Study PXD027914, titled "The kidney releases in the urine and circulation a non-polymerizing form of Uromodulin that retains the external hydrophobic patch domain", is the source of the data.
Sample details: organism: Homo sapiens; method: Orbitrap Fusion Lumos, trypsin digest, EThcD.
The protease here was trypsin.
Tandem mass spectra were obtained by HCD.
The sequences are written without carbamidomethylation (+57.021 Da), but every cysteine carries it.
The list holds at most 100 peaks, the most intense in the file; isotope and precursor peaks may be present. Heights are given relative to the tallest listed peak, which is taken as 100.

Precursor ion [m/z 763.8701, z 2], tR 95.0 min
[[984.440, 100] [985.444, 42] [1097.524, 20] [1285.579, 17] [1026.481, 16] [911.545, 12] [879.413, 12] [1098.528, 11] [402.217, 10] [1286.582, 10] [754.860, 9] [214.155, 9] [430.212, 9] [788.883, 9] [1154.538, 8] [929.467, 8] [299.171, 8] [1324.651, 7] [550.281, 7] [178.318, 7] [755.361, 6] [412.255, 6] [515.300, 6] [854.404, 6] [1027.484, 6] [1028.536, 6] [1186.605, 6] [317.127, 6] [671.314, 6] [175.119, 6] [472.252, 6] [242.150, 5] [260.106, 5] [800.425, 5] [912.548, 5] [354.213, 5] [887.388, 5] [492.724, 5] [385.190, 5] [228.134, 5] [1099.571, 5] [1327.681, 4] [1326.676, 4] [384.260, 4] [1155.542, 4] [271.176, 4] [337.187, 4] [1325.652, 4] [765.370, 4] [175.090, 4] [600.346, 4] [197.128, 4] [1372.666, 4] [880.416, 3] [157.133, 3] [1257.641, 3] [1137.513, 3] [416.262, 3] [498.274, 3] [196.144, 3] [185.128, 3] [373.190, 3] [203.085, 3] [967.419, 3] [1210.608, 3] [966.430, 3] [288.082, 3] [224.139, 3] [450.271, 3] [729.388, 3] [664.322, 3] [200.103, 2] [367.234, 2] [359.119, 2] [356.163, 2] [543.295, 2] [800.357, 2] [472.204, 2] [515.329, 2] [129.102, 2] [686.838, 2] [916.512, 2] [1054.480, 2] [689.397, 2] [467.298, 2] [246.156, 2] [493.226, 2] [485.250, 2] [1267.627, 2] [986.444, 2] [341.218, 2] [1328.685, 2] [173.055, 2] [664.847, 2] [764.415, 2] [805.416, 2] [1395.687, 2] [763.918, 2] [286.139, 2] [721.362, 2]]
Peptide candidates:
#1 MAGGLLPSEGEFYR, 99%
Modified residues: none; Formula: C68H103N17O21S; Monoisotopic mass: 1525.7235 Da; Mass error: +1.4 ppm; Explained intensity: 50%; Cleavages seen: 11 of 13; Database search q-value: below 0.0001
Peak labels: y8 984.440 | y8 isotope 985.444 | y9 1097.524 | y9 isotope 1098.528 | a5 402.217 | precursor-H2O^2+ 754.860 | b5 430.212 | AGGL internal 299.171 | y12 1324.651 | precursor-H2O^2+ isotope 755.361 | a6 515.300 | b4 317.127 | y5 671.314 | y1 175.119 | b3 260.106 | y7 887.388 | y8^2+ 492.724 | GGL internal 228.134 | y12 isotope 1325.652 | a2 175.090 | b2 203.085 | y8-NH3 967.419 | y10 1210.608 | y8-H2O 966.430 | b6 543.295 | y6 800.357 | y8^2+ isotope 493.226 | y3 485.250 | y11 1267.627 | y8 2nd isotope 986.444 | GGLL internal 341.218 | y13 1395.687
Another precursor seems to contribute: IADGDLMGFDASAVEAEKPEAR (3+, m/z 764.70): b2 185.128 | y2 246.156 | b5 472.204 | y4 472.252 | y5 600.346 | y6 729.388 | y7 800.425 | y8 929.467 | y9 1028.536 | y10 1099.571 | y11 1186.605 | y12 1257.641 | y13 1372.666